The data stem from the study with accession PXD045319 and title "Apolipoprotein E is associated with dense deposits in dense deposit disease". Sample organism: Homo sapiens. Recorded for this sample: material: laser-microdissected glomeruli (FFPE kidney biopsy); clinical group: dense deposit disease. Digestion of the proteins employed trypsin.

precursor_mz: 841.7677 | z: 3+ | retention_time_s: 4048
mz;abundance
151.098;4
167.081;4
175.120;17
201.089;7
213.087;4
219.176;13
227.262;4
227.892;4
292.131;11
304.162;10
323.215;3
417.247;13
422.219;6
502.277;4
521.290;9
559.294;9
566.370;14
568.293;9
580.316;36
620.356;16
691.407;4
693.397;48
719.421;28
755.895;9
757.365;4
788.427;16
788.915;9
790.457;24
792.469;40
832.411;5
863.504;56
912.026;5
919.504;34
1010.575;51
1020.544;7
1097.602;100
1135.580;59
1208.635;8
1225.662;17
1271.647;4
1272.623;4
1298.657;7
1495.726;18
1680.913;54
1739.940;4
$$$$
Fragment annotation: 175.120 is y1, 304.162 is y2, 417.247 is y3, 580.316 is y4, 693.397 is y5, 792.469 is y6, 863.504 is y7, 1010.575 is y8, 1097.602 is y9, 1225.662 is y10, 422.219 is b4, 521.290 is b5, 620.356 is b6, 719.421 is b7, 790.457 is b8, 919.504 is b9, 1020.544 is b10, 1135.580 is b11, 568.293 is b11++, 1298.657 is b12, 757.365 is b14++, 1208.635 is y10-NH3, 559.294 is b11-H2O++, 1495.726 is b14-H2O, 201.089 is AE internal, 292.131 is YQ internal
Peptide matches:
1. GAVH[Carbamidomethyl]VVVAETDYQSFAVLYLER (0.60)
2. anything else (0.40)
Precursor neutral mass: 2522.281 Da